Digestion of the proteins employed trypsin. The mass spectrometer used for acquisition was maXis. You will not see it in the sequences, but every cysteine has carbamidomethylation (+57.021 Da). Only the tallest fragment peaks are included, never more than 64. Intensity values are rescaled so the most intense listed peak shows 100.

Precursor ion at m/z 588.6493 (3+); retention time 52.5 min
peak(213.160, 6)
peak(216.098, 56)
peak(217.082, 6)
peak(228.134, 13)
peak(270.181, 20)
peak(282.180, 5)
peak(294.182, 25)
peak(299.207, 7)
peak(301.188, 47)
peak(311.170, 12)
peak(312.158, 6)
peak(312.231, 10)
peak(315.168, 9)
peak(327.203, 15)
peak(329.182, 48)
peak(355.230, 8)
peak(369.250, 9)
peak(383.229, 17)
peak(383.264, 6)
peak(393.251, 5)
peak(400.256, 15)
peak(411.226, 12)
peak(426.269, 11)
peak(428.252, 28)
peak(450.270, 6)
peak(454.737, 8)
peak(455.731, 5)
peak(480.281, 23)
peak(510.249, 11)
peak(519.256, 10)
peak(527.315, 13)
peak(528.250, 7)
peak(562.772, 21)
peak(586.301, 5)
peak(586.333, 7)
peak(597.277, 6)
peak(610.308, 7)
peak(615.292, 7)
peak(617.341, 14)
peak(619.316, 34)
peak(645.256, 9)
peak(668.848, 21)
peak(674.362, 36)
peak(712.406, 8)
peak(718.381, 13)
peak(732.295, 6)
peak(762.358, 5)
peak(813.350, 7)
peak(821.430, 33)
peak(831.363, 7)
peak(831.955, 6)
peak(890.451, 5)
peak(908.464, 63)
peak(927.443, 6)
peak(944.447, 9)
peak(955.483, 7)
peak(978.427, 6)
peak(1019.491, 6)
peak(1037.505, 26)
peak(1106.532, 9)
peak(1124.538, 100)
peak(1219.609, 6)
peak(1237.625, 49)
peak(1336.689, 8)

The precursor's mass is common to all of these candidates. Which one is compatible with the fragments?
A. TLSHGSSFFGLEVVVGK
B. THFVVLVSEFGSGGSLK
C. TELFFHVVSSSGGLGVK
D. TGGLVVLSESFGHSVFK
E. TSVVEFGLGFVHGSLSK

The answer is TGGLVVLSESFGHSVFK, option D. Match counts for b and y ions: 1 for A, 1 for B, 1 for C, 22 for D and 2 for E.

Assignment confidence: 0.99
Peak identities: LV internal at 213.160; b3 at 216.098; SE internal at 217.082; GGL internal at 228.134; GLV internal at 270.181; y2 at 294.182; a4 at 301.188; b4-H2O at 311.170; LVV internal at 312.231; GGLV internal at 327.203; b4 at 329.182; GLVV internal at 369.250; y3 at 393.251; a5 at 400.256; b5 at 428.252; y8 2+ at 454.737; y4 at 480.281; y9-H2O 2+ at 510.249; y9 2+ at 519.256; b6 at 527.315; y10 2+ at 562.772; y11-H2O 2+ at 610.308; y5 at 617.341; y11 2+ at 619.316; y12 2+ at 668.848; y6 at 674.362; y13 2+ at 718.381; y7 at 821.430; y16 2+ at 831.955; y8-H2O at 890.451; y8 at 908.464; y9-H2O at 1019.491; y9 at 1037.505; y10-H2O at 1106.532; y10 at 1124.538; y11-H2O at 1219.609; y11 at 1237.625; y12 at 1336.689